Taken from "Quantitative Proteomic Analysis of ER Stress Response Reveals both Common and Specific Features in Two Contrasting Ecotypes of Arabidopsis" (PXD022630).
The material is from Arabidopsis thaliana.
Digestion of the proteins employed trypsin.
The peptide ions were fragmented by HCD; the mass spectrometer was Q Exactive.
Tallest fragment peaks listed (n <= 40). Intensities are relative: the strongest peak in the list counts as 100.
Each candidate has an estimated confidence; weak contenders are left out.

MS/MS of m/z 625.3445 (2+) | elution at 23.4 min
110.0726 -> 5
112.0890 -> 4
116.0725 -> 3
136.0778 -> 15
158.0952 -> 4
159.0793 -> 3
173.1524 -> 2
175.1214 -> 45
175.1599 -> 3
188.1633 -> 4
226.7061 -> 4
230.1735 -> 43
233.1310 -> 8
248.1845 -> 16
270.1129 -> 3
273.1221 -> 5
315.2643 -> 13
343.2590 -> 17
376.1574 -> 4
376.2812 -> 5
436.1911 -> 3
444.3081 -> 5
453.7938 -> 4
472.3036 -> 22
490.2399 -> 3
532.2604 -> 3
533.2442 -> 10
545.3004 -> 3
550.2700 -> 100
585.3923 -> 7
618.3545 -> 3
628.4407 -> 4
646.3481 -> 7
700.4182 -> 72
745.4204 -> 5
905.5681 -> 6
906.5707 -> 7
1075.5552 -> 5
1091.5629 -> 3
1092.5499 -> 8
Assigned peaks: 112.0890 -> R-NH3 immonium, 136.0778 -> Y immonium, 158.0952 -> y1-NH3, 175.1214 -> y1, 230.1735 -> intact tag, 273.1221 -> y2-NH3, 315.2643 -> a1, 343.2590 -> b1, 376.1574 -> int(DPY), 436.1911 -> y3-NH3, 444.3081 -> a2, 472.3036 -> b2, 532.2604 -> y4-H2O, 533.2442 -> y4-NH3, 550.2700 -> y4, 585.3923 -> b3, 700.4182 -> b4
Best match: [+229.1629]-LEIDPYDR
Certainty: 0.99
Mods: a TMT 6/10/11-plex tag on the N-terminus
Elemental formula: C53[13C]4H89N12[15N]O18
Backbone bonds with an ion: 5 of 7
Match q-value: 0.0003
From protein: Photosystem I assembly protein Ycf3 (ycf3, P61843)
Residues: 64-71
Measured neutral mass: 1248.674 Da
Order taken from the database: P5-D7